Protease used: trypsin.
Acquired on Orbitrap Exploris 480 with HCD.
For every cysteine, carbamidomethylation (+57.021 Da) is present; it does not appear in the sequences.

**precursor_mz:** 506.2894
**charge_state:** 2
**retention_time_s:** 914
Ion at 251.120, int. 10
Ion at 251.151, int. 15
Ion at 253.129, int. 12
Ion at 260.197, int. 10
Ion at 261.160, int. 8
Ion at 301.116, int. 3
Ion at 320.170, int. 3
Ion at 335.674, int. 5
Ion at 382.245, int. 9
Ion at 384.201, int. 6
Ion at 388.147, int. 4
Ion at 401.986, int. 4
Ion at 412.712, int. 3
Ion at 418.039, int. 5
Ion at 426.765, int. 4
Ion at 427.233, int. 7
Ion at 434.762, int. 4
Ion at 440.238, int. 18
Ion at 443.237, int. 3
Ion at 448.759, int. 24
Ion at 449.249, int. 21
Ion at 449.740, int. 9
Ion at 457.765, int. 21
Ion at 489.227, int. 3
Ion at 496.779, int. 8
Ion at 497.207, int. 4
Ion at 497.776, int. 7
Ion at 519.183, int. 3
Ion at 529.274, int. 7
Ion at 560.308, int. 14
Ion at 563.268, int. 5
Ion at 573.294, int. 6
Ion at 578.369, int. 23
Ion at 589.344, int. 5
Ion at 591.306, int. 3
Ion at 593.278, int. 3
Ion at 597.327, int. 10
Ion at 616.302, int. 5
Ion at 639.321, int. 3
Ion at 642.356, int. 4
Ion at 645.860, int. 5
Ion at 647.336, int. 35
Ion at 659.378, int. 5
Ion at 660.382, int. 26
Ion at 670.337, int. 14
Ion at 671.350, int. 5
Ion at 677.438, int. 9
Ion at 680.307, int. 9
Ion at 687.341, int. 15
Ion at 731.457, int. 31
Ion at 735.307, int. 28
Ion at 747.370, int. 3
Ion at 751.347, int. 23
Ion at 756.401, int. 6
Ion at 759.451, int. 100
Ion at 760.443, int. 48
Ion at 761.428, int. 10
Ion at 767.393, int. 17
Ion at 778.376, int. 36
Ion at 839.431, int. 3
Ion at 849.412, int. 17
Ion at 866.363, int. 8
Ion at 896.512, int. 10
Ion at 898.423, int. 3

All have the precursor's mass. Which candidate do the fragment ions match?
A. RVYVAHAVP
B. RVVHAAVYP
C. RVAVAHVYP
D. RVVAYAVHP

D (RVVAYAVHP). Matched b and y fragment ions: 4 for A, 3 for B, 3 for C and 7 for D.

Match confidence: strong, 95%
Peaks accounted for: y2 253.129, b8++ 448.759, precursor-NH3++ 497.776, b5 589.344, b6 660.382, a7 731.457, y7 756.401, b7 759.451, b8 896.512